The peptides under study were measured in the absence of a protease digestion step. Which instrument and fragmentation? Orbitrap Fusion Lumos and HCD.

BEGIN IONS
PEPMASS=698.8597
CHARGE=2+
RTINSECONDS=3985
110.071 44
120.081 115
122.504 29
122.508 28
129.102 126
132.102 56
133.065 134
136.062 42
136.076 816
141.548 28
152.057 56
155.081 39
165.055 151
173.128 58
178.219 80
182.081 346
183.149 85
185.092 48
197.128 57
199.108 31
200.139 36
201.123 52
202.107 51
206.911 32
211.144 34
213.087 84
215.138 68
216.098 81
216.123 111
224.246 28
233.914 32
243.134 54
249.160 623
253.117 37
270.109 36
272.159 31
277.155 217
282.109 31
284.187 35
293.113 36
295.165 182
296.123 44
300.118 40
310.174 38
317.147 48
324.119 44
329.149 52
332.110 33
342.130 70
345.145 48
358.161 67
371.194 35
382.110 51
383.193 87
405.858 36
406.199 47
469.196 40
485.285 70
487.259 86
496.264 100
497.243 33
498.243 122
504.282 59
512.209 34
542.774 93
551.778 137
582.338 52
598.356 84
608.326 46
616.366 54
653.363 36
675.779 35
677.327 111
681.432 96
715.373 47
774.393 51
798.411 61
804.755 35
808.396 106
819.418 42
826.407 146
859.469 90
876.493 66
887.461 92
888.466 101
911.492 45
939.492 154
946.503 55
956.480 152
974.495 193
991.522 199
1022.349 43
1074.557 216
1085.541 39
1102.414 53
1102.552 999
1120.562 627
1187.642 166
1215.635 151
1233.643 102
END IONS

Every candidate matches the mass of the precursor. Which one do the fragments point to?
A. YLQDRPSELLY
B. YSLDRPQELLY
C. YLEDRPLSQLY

C, namely YLEDRPLSQLY.

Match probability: 0.99
Matched peaks: [(1102.552, "b9"), (136.076, "immonium Y"), (1120.562, "y9"), (249.160, "a2"), (182.081, "y1"), (277.155, "b2"), (1074.557, "a9"), (991.522, "y8"), (974.495, "b8"), (295.165, "y2"), (1187.642, "a10"), (956.480, "b8-H2O"), (1215.635, "b10"), (551.778, "b9++"), (677.327, "b5"), (1233.643, "y10"), (888.466, "b7 iso1"), (496.264, "y8++"), (542.774, "b9-H2O++"), (887.461, "b7"), (859.469, "y7-NH3"), (487.259, "y8-H2O++"), (183.149, "internal PL-CO"), (216.098, "internal SQ"), (215.138, "internal LE-CO"), (358.161, "internal LED"), (876.493, "y7"), (173.128, "internal LS-CO"), (946.503, "a8"), (243.134, "internal LE"), (201.123, "internal LS"), (406.199, "b3"), (608.326, "b10++"), (211.144, "internal PL")]